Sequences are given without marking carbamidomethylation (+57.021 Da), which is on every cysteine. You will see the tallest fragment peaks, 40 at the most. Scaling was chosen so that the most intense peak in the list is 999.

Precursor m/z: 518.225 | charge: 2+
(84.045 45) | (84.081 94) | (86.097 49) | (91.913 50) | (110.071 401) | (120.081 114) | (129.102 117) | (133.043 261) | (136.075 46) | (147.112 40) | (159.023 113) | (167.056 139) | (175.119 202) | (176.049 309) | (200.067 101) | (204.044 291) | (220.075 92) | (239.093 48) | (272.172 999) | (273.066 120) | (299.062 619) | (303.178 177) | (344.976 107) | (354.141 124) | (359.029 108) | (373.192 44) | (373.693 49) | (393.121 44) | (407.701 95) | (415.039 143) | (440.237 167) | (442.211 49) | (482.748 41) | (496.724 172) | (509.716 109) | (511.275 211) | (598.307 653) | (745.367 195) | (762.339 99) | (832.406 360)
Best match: (+43.01)-CSFSAHQR (0.99)
Molecular formula: C41H62N16O14S
Protein: Zinc finger protein 687 (ZNF687, Q8N1G0)
Neutral mass: 1034.435 Da
Fragment annotation:
immonium Q-NH3	84.045
immonium H	110.071
immonium F	120.081
immonium C(cam)	133.043
y1+	175.119
a1+	176.049
b1+	204.044
b2-H2O+	273.066
y2+	303.178
y6++	373.192
y7-H2O++	407.701
y3+	440.237
prec-NH3++	509.716
y4+	511.275
y5+	598.307
y7+	832.406

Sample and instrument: Sample organism: Homo sapiens. Sample conditions: strain: U2OS; treatment: untreated; time: 0 h; extract: His10-SUMO-2 conjugate purification (denaturing). The digesting enzyme was trypsin. How were the ions fragmented? By HCD.